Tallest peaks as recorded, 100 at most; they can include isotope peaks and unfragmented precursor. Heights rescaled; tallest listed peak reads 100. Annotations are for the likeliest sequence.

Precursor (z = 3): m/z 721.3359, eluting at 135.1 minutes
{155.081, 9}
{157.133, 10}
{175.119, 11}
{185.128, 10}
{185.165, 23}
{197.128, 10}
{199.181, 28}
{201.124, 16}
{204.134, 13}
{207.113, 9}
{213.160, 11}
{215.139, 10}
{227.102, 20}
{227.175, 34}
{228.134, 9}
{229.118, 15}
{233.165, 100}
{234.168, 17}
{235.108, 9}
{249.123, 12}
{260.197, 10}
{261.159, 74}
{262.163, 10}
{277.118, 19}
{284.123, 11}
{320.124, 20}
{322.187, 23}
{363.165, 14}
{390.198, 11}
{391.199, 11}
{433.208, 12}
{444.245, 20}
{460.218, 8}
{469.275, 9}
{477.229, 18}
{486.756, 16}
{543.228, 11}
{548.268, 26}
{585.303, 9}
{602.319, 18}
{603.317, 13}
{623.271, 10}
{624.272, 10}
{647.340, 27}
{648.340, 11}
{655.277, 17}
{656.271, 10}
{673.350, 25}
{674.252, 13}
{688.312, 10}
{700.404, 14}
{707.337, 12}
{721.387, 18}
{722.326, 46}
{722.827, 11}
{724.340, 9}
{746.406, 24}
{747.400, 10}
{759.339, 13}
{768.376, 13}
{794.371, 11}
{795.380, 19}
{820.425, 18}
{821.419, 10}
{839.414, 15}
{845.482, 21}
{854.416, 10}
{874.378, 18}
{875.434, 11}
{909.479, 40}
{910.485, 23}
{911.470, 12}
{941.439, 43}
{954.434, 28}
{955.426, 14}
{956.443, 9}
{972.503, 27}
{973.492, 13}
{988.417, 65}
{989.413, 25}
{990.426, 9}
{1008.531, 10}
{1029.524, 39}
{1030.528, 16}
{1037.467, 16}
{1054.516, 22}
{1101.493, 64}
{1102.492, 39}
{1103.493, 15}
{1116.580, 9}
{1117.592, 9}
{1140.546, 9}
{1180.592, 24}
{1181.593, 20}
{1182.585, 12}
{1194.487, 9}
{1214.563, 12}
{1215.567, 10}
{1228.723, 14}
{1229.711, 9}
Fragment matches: 249.12 = b2 | 390.20 = y4 | 477.23 = y5 | 486.76 = y10^2+ | 543.23 = b4 | 548.27 = y6 | 647.34 = y7 | 648.34 = y7 iso1 | 746.41 = y8 | 875.43 = y9 | 972.50 = y10 | 1029.52 = y11 | 1030.53 = y11 iso1 | 1140.55 = y12-NH3
Proposed peptide: FTM[Oxidation]FMPSFQGPEVVASAGDK
Confidence in the match: likely, 80%
Next best: FTMFM[Oxidation]PSFQGPEVVASAGDK - long shot, 10%
The fragments leave the site open.
Protein match: Sulfide-quinone reductase (sqr, O67931)
Protein positions: 247-266
Taxon: Aquifex aeolicus

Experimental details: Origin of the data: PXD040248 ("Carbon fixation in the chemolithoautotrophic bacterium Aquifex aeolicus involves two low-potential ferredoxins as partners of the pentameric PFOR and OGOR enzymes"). Sample from Aquifex aeolicus. The sample: strain: VF5; material: cells; medium: SME mineral medium with thiosulfate under H2/CO2; time: late exponential phase; extract: total protein extract (5% SDS), S-Trap digestion. Digestion was done with trypsin. Run on Q Exactive, fragmented with HCD.